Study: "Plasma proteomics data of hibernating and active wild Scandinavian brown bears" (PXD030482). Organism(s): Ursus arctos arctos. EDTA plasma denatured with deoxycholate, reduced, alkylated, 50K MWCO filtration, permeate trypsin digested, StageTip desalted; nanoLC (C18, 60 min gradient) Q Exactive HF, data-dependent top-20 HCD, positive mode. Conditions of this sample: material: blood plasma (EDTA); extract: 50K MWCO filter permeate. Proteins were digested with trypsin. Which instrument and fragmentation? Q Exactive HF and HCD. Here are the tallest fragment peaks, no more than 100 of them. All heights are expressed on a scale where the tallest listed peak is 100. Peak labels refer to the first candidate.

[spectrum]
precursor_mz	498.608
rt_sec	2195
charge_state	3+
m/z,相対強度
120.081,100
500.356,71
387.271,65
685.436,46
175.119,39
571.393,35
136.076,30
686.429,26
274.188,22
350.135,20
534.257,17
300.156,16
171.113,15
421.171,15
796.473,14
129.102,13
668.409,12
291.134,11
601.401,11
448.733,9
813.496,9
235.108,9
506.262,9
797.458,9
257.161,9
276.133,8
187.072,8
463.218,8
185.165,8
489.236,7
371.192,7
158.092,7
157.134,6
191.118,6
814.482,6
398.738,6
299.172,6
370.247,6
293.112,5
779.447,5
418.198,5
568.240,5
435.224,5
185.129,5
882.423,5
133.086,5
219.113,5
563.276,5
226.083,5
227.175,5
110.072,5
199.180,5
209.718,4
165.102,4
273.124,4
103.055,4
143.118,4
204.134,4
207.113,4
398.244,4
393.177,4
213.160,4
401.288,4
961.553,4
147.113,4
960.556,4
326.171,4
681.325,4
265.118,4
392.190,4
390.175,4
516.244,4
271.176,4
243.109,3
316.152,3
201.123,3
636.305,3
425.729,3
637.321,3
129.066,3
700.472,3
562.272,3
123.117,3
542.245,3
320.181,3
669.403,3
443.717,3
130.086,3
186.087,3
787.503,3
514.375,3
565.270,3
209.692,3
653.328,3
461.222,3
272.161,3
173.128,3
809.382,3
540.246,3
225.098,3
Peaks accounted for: 120.081 -> immonium F; 136.076 -> immonium Y; 143.118 -> a2; 157.134 -> internal-AL-CO; 158.092 -> y1-NH3; 171.113 -> b2; 175.119 -> y1; 185.129 -> internal-AL; 185.165 -> internal-LV-CO; 186.087 -> internal-NA; 187.072 -> internal-GE; 191.118 -> internal-AF-CO; 199.180 -> internal-LL-CO; 207.113 -> internal-YA-CO; 213.160 -> internal-LV; 219.113 -> internal-AF; 227.175 -> internal-LL; 235.108 -> internal-YA; 243.109 -> internal-QN; 257.161 -> y2-NH3; 265.118 -> internal-EY-CO; 272.161 -> a3; 274.188 -> y2; 276.133 -> internal-FQ; 293.112 -> internal-EY; 299.172 -> internal-NAL; 300.156 -> b3; 350.135 -> internal-GEY; 370.247 -> y3-NH3; 387.271 -> y3; 390.175 -> internal-FQN; 398.738 -> y7-NH3(2+); 421.171 -> internal-GEYA; 435.224 -> a4; 463.218 -> b4; 500.356 -> y4; 506.262 -> a5; 516.244 -> b5-H2O; 534.257 -> b5; 571.393 -> y5; 653.328 -> a6; 668.409 -> y6-NH3; 681.325 -> b6; 685.436 -> y6; 796.473 -> y7-NH3; 809.382 -> b7; 813.496 -> y7; 960.556 -> y8; 961.553 -> y8 iso1
Candidate peptides:
* LGEYAFQNALLVR (0.99)
Mods: none
Explained intensity: 73%
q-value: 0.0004